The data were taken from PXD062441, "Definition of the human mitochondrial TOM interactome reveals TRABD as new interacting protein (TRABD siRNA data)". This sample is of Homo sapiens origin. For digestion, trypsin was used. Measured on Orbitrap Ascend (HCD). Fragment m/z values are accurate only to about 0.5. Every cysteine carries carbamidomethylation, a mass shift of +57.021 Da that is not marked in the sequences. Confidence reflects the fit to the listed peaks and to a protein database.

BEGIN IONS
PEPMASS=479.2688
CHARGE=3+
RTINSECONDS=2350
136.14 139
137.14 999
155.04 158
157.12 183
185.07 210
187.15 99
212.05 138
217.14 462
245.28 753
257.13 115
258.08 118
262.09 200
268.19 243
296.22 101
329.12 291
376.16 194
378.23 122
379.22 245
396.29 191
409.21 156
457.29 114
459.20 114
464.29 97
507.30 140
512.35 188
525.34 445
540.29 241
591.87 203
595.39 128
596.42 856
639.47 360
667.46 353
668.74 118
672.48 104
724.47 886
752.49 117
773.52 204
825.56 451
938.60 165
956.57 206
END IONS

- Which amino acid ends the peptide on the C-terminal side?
  K (lysine).

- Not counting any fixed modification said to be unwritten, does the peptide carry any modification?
  Yes. To be listed: a heavy SILAC label on K2 and a heavy SILAC label on K13.

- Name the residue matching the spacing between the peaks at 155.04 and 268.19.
  Subtraction gives 113.15, which matches the residue mass of leucine or isoleucine (L/I) (113.08).

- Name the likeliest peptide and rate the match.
  VK[Label:13C(6)15N(2)]PFMTGAAEQIK[Label:13C(6)15N(2)]
Estimated probability: 99%
Could also be: none found

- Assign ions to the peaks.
  y1 (155.04) | y2 (268.19) | y3 (396.29) | y4 (525.34) | y5 (596.42) | y6 (667.46) | y7 (724.47) | y8 (825.56) | y9 (956.57) | y1-H2O (137.14) | y3-H2O (378.23) | y4-H2O (507.30) | y11-H2O^2 (591.87) | b7-NH3 (752.49)